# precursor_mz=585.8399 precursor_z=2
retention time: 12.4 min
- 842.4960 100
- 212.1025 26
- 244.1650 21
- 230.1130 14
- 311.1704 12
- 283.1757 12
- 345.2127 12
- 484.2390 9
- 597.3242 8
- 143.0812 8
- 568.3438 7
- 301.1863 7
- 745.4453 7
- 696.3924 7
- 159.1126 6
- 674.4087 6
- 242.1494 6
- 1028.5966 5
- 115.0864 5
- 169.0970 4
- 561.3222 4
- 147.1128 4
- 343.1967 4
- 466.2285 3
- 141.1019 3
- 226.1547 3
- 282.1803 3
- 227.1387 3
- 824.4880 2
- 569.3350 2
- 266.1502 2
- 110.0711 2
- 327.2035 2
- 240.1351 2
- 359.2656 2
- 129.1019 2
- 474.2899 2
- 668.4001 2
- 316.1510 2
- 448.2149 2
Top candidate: AASVPALSDLVK - near certain
Modifications: none
Formula: C52H91N13O17
Calculated monoisotopic mass: 1169.6656 Da
Backbone bonds with an ion: 9 of 11
Precursor neutral mass: 1169.665 Da
Marked peaks:
147.1128 → y1+
359.2656 → y3+
474.2899 → y4+
561.3222 → y5+
674.4087 → y6+
745.4453 → y7+
842.4960 → y8+
1028.5966 → y10+
143.0812 → b2+
230.1130 → b3+
129.1019 → y1-H2O+
824.4880 → y8-H2O+
212.1025 → b3-H2O+
311.1704 → b4-H2O+
115.0864 → a2+
141.1019 → int PA-CO
169.0970 → int PA
282.1803 → int PAL
316.1510 → int LSD
484.2390 → int PALSD
597.3242 → int PALSDL

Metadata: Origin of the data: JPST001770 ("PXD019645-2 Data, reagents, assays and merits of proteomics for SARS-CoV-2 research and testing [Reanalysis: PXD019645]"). enzyme=trypsin. The mass spectrometer used for acquisition was Orbitrap Fusion Lumos.